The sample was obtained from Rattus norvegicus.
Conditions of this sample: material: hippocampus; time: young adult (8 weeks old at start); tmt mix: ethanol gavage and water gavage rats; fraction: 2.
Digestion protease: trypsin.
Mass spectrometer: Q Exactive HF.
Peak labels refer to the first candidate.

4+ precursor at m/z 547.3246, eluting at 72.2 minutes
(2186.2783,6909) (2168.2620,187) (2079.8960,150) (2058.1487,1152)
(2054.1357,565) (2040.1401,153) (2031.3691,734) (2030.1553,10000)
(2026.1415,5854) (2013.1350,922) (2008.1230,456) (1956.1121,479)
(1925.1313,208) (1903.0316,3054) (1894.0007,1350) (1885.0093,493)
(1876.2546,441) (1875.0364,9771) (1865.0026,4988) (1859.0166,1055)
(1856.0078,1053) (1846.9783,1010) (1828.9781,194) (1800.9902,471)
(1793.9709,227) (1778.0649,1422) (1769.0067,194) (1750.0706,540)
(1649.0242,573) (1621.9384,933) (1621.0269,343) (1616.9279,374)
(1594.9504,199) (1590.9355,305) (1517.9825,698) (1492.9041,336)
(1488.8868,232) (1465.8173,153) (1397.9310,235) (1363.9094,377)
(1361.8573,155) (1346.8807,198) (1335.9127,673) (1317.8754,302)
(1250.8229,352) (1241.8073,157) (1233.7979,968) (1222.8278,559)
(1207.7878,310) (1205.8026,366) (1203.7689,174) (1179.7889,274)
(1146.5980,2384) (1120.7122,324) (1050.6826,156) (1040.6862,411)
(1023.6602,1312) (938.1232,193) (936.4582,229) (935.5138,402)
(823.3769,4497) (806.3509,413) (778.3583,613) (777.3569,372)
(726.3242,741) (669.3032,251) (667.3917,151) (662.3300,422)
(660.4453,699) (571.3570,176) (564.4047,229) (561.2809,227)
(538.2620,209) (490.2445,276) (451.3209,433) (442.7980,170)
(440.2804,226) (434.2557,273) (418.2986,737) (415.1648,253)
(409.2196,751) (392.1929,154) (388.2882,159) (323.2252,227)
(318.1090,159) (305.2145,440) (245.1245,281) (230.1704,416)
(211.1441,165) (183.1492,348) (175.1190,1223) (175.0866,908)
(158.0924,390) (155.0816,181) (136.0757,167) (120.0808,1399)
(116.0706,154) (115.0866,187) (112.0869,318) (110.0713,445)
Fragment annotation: 112.0869 -> immonium R-NH3 | 120.0808 -> immonium F | 158.0924 -> y1-NH3 | 175.1190 -> y1 | 245.1245 -> y2-NH3 | 305.2145 -> intact tag | 392.1929 -> y3-NH3 | 409.2196 -> y3 | 415.1648 -> int. PGME | 442.7980 -> b2²⁺ | 538.2620 -> y4 | 669.3032 -> y5 | 726.3242 -> y6 | 806.3509 -> y7-NH3 | 823.3769 -> y7 | 936.4582 -> y8 | 1023.6602 -> b3-NH3 | 1040.6862 -> b3 | 1120.7122 -> b4-NH3 | 1146.5980 -> y10 | 1222.8278 -> a5 | 1233.7979 -> b5-NH3 | 1250.8229 -> b5 | 1335.9127 -> a6 | 1346.8807 -> b6-NH3 | 1363.9094 -> b6 | 1517.9825 -> b8 | 1621.0269 -> a9 | 1649.0242 -> b9 | 1750.0706 -> a10 | 1778.0649 -> b10 | 1925.1313 -> b11 | 2186.2783 -> parent
Best match: (+304.21)-FK(+304.21)RPIIPGMEFSR
Certainty: 99%
Modifications: a TMTpro tag on the N-terminus and a TMTpro tag on K2
Chemical formula: C89[13C]14H166N22[15N]4O23S
Theoretical neutral mass: 2185.2691 Da
Precursor mass error: +0.1 ppm
Species: Rattus norvegicus